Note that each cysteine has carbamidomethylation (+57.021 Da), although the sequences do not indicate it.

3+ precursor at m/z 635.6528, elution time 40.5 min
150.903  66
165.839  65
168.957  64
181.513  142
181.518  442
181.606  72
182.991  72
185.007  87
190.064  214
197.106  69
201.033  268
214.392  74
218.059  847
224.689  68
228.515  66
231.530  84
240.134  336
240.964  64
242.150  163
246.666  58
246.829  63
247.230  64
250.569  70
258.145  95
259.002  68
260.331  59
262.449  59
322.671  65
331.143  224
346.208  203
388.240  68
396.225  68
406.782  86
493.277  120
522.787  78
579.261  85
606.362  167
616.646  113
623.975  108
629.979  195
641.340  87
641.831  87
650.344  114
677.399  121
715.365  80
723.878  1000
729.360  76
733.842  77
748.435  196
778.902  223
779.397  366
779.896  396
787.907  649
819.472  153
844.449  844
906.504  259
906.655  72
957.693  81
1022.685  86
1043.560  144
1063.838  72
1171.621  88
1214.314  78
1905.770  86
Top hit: GCLQFQQHSAAALFAQK
Assignment confidence: 0.99
Modified residues: only the fixed ones
Chemical formula: C84H129N25O24S
Theoretical neutral mass: 1903.9363 Da
Precursor mass error: +0.1 ppm
Protein match: Uncharacterized protein (CHLRE_06g278169v5, A8J927)
Neutral mass: 1903.937 Da
Peaks accounted for: 346.21 [y3], 493.28 [y4], 606.36 [y5], 677.40 [y6], 748.44 [y7], 819.47 [y8], 906.50 [y9], 1043.56 [y10], 1171.62 [y11], 650.34 [y12²⁺], 723.88 [y13²⁺], 787.91 [y14²⁺], 844.45 [y15²⁺], 616.65 [y16³⁺], 218.06 [b2], 331.14 [b3], 579.26 [b10²⁺], 258.15 [y2-NH3], 641.34 [y12-H2O²⁺], 641.83 [y12-NH3²⁺], 715.37 [y13-NH3²⁺], 778.90 [y14-H2O²⁺], 779.40 [y14-NH3²⁺], 190.06 [a2], 629.98 [precursor-NH3³⁺], 242.15 [LQ internal], 779.90 [y14-NH3²⁺ 13C]

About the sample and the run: Organism: Chlamydomonas reinhardtii. The protease used was trypsin. Instrument of acquisition: Orbitrap Eclipse.